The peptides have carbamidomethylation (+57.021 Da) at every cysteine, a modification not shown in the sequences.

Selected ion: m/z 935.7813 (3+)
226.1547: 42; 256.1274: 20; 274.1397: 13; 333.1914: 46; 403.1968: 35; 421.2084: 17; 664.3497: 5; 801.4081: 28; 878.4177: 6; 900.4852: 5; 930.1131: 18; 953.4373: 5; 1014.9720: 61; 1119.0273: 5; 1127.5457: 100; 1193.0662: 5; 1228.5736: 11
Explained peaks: y20²⁺ = 1127.5457, y18²⁺ = 1014.9720, y2 = 333.1914, int(PK) = 226.1547, b4-H2O = 403.1968, y6 = 801.4081, b3-H2O = 256.1274, precursor-NH3³⁺ = 930.1131, b4 = 421.2084, b3 = 274.1397, b23-NH3²⁺ = 1228.5736, y23³⁺ = 878.4177, y21²⁺ = 1193.0662, y5 = 664.3497, b18²⁺ = 953.4373, y20-NH3²⁺ = 1119.0273, y7 = 900.4852
Potential peptides: {"TATFMPKPLYGDNGSGMHVHMSIWK": "45%", "TATFMPKPLYGDNGSGMHVHMSLWK": "45%"}
The sequence fits with Ile and with Leu.

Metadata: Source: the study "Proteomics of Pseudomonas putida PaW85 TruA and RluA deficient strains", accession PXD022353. Biological source: Pseudomonas putida KT2440. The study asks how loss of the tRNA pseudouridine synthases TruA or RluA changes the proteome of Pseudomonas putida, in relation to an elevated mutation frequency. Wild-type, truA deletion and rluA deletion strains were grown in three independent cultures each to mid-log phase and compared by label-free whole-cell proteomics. Experimental condition: strain: PaW85 (KT2440 isogenic); material: whole cells; genotype: wild type; medium: M9 glucose + casamino acids; time: mid-log phase. Digestion of the proteins employed trypsin. Recorded on LTQ Orbitrap XL.